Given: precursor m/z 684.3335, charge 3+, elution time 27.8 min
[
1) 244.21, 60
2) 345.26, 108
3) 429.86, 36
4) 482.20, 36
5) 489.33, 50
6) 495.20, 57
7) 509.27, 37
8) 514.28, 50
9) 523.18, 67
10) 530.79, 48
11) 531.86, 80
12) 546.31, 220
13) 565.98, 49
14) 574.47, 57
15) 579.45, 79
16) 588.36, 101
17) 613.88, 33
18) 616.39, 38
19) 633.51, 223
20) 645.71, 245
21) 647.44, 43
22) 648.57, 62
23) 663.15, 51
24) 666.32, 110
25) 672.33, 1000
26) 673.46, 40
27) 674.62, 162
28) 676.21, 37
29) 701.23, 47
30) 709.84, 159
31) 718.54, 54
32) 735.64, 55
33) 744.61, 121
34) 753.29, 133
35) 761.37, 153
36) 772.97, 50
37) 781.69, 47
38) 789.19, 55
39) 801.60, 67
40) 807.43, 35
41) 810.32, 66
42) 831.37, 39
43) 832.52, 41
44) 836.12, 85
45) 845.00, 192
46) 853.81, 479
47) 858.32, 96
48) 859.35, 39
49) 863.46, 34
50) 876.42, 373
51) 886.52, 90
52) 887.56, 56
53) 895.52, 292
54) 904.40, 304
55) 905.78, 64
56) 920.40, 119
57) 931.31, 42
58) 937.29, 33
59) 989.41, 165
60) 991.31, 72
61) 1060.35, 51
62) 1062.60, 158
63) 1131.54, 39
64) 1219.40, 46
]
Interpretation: MKNDNGFIAALDQSGGSTPK (confidence 0.99)
Chemical formula: C86H139N25O31S
Calculated monoisotopic mass: 2049.9790 Da
Precursor mass error: -0.1 ppm
Bond coverage: 11 of 19
Precursor neutral mass: 2049.979 Da
Fragment assignments: 853.81 = b17++, 876.42 = y9, 904.40 = b18++, 895.52 = b18-H2O++, 645.71 = b12++, 633.51 = y7, 546.31 = y6, 845.00 = b17-H2O++, 989.41 = y10, 709.84 = b13++, 1062.60 = b10, 761.37 = y8, 753.29 = b14++, 744.61 = b14-H2O++, 920.40 = b8, 345.26 = y3, 588.36 = b11++, 858.32 = y9-H2O, 531.86 = b10++, 810.32 = b16++, 244.21 = y2, 495.20 = y10++, 530.79 = y11++, 1131.54 = y12, 859.35 = y9-H2O M+1, 616.39 = y7-NH3, 807.43 = b7

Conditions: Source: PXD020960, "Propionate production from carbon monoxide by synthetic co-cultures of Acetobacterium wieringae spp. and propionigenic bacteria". Species in the dataset: Acetobacterium wieringae and Anaerotignum neopropionicum DSM 3847. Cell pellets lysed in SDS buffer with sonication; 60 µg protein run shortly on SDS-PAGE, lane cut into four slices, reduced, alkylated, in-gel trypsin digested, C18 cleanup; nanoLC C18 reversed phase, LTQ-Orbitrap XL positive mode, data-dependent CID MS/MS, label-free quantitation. Sample conditions: strain: Acetobacterium wieringae strain JM + Anaerotignum neopropionicum DSM 3847; material: cell pellet; treatment: carbon monoxide with 20 mM acetate; medium: basal medium with 1 mM formate, 0.1 g/L yeast extract, 20 mM acetate, CO/N2/CO2 (50:30:20) headspace; time: day 4; extract: SDS lysate, in-gel trypsin digest; fraction: gel slice 2. Protein cleavage by trypsin. The data were collected using CID fragmentation. Low-resolution MS/MS; allow 0.5 m/z on fragment masses.